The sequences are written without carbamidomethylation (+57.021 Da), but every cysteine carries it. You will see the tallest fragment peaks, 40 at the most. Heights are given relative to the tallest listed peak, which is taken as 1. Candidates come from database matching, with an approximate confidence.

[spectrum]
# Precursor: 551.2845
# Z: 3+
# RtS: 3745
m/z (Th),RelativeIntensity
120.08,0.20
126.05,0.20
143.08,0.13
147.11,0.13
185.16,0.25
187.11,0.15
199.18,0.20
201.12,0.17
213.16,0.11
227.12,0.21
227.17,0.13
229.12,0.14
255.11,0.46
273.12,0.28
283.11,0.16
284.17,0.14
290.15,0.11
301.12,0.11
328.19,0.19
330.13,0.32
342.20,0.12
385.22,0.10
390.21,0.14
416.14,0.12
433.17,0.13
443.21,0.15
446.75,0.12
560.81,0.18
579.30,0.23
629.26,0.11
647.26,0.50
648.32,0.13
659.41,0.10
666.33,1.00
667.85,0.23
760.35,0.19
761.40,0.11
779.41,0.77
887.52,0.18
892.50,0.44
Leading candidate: [Acetyl]-QFDVDILISGHTHK
Estimated confidence: 99%
Elemental formula: C74H114N20O23; Calculated mass: 1650.8366 Da; Mass error: -3.0 ppm; Explained intensity: 76%; Protein: Vacuolar protein sorting-associated protein 29 (VPS29, Q9UBQ0); Protein's organism: Homo sapiens; Neutral mass: 1650.832 Da
Peak identities: 120.08 is immonium F; 143.08 is a1; 147.11 is y1; 199.18 is IL-CO internal; 201.12 is IS internal; 227.17 is IL internal; 229.12 is DI internal; 284.17 is y2; 290.15 is y5^2; 301.12 is b2-NH3; 328.19 is VDI internal; 330.13 is DVD internal; 342.20 is DIL internal; 385.22 is y3; 390.21 is y7^2; 416.14 is b3-NH3; 433.17 is b3; 443.21 is DVDI internal; 446.75 is y8^2; 560.81 is y10^2; 579.30 is y5; 629.26 is b5-H2O; 647.26 is b5; 648.32 is y6-H2O; 666.33 is y6; 667.85 is y12^2; 760.35 is b6; 761.40 is y7-H2O; 779.41 is y7; 892.50 is y8

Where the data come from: Organism: Homo sapiens. Proteins were proteolysed with trypsin. Fragment ions were generated by HCD.